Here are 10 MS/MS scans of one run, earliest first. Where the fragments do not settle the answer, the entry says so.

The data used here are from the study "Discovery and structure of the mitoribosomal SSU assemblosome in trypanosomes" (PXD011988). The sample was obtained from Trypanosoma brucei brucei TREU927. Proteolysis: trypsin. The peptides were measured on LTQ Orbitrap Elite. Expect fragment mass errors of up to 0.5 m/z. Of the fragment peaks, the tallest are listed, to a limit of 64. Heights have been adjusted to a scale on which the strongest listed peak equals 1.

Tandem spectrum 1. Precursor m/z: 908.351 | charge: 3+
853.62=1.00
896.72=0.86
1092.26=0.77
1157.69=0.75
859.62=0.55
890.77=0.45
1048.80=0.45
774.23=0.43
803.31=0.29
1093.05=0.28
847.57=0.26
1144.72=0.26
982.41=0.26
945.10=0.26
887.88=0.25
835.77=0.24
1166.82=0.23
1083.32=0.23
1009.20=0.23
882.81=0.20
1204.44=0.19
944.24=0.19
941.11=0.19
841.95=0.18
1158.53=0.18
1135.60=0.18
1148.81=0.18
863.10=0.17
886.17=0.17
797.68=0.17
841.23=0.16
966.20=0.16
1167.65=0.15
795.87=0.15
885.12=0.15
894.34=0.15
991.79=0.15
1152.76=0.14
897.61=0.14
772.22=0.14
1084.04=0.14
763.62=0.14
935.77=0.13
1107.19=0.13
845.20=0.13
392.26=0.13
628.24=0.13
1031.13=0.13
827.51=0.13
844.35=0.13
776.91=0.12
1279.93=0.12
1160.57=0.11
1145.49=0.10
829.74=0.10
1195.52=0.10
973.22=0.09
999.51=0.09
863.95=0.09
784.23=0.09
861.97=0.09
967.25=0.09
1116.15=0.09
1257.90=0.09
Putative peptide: SNDSHSNTGVASGTSAC[Carbamidomethyl]TDGAGSATPEF with a calcium ion in place of two protons (+37.947 Da); the site is not settled [weak, 40%]
Assigned peaks: y3 392.26 | y24(2+) 1160.57 | b6 628.24 | b19(2+) 944.24 | b20(2+) 973.22 | b24(2+) 1116.15 | b25(2+) 1166.82 | b10 or b21-H2O(2+) 999.51 | b12 or b25-H2O(2+) 1157.69

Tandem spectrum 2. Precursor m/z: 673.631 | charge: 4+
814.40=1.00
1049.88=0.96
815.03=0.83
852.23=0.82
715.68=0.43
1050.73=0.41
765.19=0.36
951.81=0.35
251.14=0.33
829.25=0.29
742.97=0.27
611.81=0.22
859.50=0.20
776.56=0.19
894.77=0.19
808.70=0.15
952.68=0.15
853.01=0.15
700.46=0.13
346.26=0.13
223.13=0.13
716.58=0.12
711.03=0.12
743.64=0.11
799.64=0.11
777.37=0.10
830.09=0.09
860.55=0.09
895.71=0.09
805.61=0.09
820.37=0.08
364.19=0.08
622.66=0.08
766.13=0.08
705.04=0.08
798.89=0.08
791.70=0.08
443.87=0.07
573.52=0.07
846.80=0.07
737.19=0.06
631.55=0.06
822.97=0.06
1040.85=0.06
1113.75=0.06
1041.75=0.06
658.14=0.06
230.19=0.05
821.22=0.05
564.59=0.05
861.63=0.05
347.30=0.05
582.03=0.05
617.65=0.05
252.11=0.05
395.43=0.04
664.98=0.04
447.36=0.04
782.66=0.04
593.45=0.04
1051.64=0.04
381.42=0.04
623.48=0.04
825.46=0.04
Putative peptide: HLITKPVNMQVSVIRDPNSLTSIK with an M+1 precursor [strong, 90%]
Backbone bonds with an ion: 11 of 23; Order not fixed by the main ion series: T4-K5, P6-V7, S12-D16, P17-S19, L20-K24
Assigned peaks: y8 859.50 | y13(2+) 715.68 | y14(2+) 765.19 | y15(2+) 829.25 | y16(2+) 894.77 | y17(2+) 951.81 | y19(2+) 1049.88 | y22(3+) 814.40 | y23(3+) 852.23 | b2 251.14 | b3 364.19 | b5 593.45 | b7(2+) 395.43 | b10(2+) 582.03 | b19(3+) 711.03 | b4-H2O 447.36 | a2 223.13 | y11(2+) or b11-H2O(2+) 622.66 | y8 M+1 860.55

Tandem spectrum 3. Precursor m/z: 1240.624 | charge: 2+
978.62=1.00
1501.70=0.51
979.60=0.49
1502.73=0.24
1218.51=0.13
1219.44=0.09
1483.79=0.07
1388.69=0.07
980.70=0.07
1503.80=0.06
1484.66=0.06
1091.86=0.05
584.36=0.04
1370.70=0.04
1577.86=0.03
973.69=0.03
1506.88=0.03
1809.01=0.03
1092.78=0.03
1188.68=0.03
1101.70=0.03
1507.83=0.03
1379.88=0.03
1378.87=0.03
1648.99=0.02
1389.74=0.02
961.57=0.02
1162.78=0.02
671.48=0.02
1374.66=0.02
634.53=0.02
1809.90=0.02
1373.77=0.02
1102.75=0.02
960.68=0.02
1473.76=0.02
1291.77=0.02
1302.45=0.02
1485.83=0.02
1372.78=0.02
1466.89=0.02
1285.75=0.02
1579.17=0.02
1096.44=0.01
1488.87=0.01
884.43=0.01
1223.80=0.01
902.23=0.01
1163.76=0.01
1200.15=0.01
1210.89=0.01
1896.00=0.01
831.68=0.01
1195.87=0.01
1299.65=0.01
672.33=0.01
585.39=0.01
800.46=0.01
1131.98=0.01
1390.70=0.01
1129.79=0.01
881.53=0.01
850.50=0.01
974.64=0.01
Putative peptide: ELMQEEAAAQSEAIPPLSPAAPTK with an M+1 precursor [strong, 90%]
Backbone bonds with an ion: 10 of 23; Order not fixed by the main ion series: E1-A7, P15-L17, P19-K24
Assigned peaks: y6 584.36 | y7 671.48 | y10 978.62 | y11 1091.86 | y12 1162.78 | y14 1378.87 | y15 1506.88 | y16 1577.86 | y17 1648.99 | b9 973.69 | b10 1101.70 | b11 1188.68 | b13 1388.69 | b14 1501.70 | b17 1809.01 | y10-H2O 960.68 | y10-NH3 961.57 | b13-H2O 1370.70 | b14-H2O 1483.79 | a14 1473.76 | y6 M+1 585.39 | y7 M+1 672.33 | b9 M+1 974.64 | y10 M+1 979.60 | y11 M+1 1092.78 | b10 M+1 1102.75 | y12 M+1 1163.76 | b13 M+1 1389.74 | b14 M+1 1502.73 | y15 M+1 1507.83 | b17 M+1 1809.90

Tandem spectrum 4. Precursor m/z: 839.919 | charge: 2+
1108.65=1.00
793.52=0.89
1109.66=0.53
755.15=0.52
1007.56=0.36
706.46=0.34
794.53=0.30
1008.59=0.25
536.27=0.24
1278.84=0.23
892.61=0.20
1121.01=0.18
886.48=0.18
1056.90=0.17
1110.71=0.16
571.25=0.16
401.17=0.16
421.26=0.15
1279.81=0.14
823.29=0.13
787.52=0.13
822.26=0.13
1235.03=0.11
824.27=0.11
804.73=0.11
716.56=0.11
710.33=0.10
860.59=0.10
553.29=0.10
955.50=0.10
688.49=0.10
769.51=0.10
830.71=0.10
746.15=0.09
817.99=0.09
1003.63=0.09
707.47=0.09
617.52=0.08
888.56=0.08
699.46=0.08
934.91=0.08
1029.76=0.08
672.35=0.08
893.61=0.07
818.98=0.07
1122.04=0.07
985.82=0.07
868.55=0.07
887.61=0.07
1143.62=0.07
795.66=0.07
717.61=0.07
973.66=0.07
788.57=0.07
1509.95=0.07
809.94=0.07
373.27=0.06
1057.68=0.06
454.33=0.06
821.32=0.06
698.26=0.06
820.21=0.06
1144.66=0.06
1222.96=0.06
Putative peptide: AVN[Deamidated]DGITDVSGLDFVR [strong, 90%]
Backbone bonds with an ion: 10 of 15; Order not fixed by the main ion series: N3-D4, G5-I6, G11-L12, F14-R16
Assigned peaks: y3 421.26 | y4 536.27 | y6 706.46 | y7 793.52 | y8 892.61 | y9 1007.56 | y10 1108.65 | y12 1278.84 | y14(2+) 755.15 | y15(2+) 804.73 | b4 401.17 | b6 571.25 | b7 672.35 | b8 787.52 | b9 886.48 | b10 973.66 | b12 1143.62 | y14-H2O(2+) 746.15 | b6-H2O 553.29 | b8-H2O 769.51 | b9-H2O 868.55 | b10-H2O 955.50 | a4 373.27 | y6-H2O or y13-H2O(2+) 688.49 | y6 M+1 707.47 | b8 M+1 788.57 | y7 M+1 794.53 | b9 M+1 887.61 | y8 M+1 893.61 | y9 M+1 1008.59 | y10 M+1 1109.66 | b12 M+1 1144.66 | y12 M+1 1279.81

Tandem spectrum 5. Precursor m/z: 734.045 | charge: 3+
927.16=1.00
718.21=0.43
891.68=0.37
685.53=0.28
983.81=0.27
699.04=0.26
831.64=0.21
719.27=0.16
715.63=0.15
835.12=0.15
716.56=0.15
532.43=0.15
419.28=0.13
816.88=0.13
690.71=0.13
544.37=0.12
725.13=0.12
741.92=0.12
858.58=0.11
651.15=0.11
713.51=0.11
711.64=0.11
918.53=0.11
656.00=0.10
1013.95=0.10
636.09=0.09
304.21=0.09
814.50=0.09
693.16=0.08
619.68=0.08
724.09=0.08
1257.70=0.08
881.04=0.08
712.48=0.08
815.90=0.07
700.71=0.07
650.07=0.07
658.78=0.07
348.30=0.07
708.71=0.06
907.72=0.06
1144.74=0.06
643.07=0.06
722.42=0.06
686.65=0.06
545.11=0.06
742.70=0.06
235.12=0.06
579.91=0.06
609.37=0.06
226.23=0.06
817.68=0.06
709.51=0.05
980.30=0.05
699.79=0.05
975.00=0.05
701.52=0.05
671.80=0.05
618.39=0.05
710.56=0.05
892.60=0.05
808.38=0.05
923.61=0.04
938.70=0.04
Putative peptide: SFLPKPPQEMDVIWLN[Deamidated]ER [very strong, 98%]
Backbone bonds with an ion: 9 of 17; Order not fixed by the main ion series: S1-F2, P4-D11
Assigned peaks: y2 304.21 | y3 419.28 | y4 532.43 | y6 831.64 | y15(2+) 927.16 | y16(2+) 983.81 | b2 235.12 | b3 348.30 | b11(2+) 636.09 | b12(2+) 685.53 | b13(2+) 741.92 | b14(2+) 835.12 | b15(2+) 891.68 | b17(2+) 1013.95 | y13(2+) or y6-NH3 814.50

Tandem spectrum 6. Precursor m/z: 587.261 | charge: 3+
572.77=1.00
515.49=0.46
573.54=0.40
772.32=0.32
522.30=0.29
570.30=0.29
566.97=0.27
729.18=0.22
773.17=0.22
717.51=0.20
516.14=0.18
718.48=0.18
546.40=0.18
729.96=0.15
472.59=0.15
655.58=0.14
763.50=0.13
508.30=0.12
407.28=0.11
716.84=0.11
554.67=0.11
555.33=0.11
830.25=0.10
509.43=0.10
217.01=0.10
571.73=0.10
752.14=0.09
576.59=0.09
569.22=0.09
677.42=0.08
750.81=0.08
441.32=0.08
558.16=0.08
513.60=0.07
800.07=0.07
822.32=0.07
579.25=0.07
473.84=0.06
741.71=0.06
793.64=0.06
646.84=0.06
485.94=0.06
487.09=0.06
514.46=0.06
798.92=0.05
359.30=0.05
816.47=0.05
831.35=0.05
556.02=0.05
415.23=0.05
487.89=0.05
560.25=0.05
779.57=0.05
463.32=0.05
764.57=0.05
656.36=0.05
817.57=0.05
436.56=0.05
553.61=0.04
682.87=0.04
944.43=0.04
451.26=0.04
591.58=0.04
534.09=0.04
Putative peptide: unknown

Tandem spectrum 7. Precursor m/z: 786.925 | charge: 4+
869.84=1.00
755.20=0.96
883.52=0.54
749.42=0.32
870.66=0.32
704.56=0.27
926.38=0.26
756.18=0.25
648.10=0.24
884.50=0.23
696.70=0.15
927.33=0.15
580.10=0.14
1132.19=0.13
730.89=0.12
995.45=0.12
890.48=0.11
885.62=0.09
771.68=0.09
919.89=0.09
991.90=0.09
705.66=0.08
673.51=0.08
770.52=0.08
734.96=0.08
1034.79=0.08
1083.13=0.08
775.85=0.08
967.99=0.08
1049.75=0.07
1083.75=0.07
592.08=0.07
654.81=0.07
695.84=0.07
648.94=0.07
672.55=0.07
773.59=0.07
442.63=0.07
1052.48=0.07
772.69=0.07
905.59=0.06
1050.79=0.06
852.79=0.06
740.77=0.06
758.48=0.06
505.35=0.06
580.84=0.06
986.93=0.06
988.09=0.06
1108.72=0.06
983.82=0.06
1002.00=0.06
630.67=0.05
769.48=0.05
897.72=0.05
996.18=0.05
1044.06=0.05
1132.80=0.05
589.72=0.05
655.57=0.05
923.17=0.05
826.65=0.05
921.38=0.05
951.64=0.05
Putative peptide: FGRPYYVPNSLLPAYVNLVDATTIALVR + a sodium ion in place of a proton (+21.982 Da) (site open) [weak, 40%]
Assigned peaks: y6 672.55 | y7 773.59 | y17(2+) 926.38 | b7 883.52 | b11(2+) 648.10 | b12(2+) 704.56 | b16(2+) 919.89 | y16(2+) or b15(2+) 869.84 | b7 M+1 884.50

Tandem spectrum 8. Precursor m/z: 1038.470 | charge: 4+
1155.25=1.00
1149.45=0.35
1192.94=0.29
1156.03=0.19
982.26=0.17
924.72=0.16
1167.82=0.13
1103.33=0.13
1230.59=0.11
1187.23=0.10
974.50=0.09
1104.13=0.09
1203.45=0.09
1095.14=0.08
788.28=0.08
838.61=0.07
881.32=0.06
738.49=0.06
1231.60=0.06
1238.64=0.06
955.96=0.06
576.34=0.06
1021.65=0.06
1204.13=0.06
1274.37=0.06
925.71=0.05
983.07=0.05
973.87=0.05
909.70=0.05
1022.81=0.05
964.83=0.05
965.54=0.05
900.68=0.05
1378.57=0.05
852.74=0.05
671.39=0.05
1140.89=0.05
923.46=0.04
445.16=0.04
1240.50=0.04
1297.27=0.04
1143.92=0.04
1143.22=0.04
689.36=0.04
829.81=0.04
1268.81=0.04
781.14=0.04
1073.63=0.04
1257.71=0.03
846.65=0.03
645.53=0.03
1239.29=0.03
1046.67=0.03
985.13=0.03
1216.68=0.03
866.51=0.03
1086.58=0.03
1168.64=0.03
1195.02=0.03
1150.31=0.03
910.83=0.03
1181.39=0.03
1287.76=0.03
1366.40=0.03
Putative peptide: ESDMLIPMSELLYDAAELEDSGEVGEVTSRPTAELC[Carbamidomethyl]R plus a potassium ion in place of a proton (+37.956 Da), site not determined [strong, 90%]
Assigned peaks: y17(2+) 924.72 | y18(2+) 982.26 | y19(2+) 1046.67 | y20(2+) 1103.33 | y21(2+) 1167.82 | y22(2+) 1203.45 | y23(2+) 1238.64 | y31(3+) 1155.25 | y32(3+) 1192.94 | y33(3+) 1230.59 | b5 576.34 | b6 689.36 | b19(2+) 1095.14 | b4-H2O 445.16 | b6-H2O 671.39 | b21-H2O(2+) 1187.23

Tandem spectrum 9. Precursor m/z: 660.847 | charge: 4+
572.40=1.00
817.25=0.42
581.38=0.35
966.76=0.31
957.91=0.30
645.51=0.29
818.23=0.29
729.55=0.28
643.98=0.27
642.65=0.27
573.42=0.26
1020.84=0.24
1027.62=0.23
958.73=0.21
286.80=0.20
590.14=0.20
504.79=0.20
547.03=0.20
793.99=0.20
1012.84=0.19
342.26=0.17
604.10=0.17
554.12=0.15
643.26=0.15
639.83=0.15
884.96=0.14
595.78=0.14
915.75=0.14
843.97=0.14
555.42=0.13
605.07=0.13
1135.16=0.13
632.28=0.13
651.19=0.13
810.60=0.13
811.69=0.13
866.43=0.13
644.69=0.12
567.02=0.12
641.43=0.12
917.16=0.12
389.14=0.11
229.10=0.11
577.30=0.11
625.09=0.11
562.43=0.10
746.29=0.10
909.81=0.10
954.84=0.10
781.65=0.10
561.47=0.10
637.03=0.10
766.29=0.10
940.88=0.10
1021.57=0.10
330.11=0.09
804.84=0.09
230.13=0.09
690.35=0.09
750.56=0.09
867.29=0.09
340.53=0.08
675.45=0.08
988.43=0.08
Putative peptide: VELLPLEGWIESLDVVTHPLTNK and a potassium ion in place of a proton (+37.956 Da), position not fixed by the fragments [strong, 90%]
Assigned peaks: y5 572.40 | y7 810.60 | y10(2+) 581.38 | y13(2+) 746.29 | y17(2+) 988.43 | b2 229.10 | b3 342.26 | b14(2+) 817.25 | b15(2+) 866.43 | b17(2+) 966.76 | b17-H2O(2+) 957.91 | y5 M+1 573.42

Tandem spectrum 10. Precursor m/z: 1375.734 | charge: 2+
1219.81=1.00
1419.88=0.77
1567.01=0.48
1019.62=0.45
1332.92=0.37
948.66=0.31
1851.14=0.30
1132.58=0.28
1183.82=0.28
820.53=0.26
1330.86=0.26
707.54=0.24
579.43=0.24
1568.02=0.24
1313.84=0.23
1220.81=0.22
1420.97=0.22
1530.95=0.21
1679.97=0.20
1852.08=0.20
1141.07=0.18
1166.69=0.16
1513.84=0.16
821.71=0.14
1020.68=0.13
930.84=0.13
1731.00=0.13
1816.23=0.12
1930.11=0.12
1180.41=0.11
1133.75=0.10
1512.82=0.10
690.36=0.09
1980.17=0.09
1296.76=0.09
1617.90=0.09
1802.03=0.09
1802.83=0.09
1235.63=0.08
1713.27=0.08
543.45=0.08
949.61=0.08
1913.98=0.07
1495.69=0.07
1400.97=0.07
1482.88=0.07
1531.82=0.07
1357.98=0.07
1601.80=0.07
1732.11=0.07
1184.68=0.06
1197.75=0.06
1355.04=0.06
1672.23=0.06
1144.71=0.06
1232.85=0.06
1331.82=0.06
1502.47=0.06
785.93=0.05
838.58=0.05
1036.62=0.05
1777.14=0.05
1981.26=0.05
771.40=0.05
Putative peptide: VWALWNEGNLFSLSLAQLQGFLSR with an M+1 precursor [strong, 95%]
Backbone bonds with an ion: 14 of 23; Order not fixed by the main ion series: V1-W2, A3-N6, G8-N9, G20-R24
Assigned peaks: y5 579.43 | y6 707.54 | y7 820.53 | y8 948.66 | y9 1019.62 | y11 1219.81 | y12 1332.92 | y13 1419.88 | y14 1567.01 | y15 1679.97 | y17 1851.14 | y18 1980.17 | y22(2+) 1232.85 | b10 1183.82 | b11 1330.86 | b13 1530.95 | b14 1617.90 | b15 1731.00 | b16 1802.03 | b17 1930.11 | y16-NH3 1777.14 | b10-NH3 1166.69 | b11-NH3 1313.84 | b13-H2O 1512.82 | b13-NH3 1513.84 | y7 M+1 821.71 | y8 M+1 949.61 | y9 M+1 1020.68 | b10 M+1 1184.68 | y11 M+1 1220.81 | b11 M+1 1331.82 | y13 M+1 1420.97 | b13 M+1 1531.82 | y14 M+1 1568.02 | b15 M+1 1732.11 | b16 M+1 1802.83 | y17 M+1 1852.08 | y18 M+1 1981.26